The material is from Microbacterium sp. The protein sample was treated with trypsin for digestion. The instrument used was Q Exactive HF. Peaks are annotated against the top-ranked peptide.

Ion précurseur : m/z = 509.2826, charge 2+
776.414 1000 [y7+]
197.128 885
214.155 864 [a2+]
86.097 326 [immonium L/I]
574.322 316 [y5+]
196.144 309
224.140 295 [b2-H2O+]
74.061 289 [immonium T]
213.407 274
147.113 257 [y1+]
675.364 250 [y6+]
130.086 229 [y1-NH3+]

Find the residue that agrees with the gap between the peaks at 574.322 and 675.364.
The step is 101.042; threonine (T) has residue mass 101.048 and matches it.

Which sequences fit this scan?
QITTQEGLK
Estimated probability: 0.99

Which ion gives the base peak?
The signal at m/z 776.414 corresponds to y7+, namely the last 7 residues (TTQEGLK), charge 1+.

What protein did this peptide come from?
ATP-dependent zinc metalloprotease FtsH (ftsH, A0ACD4B7K3, Microbacterium maritypicum), residues 36 to 44.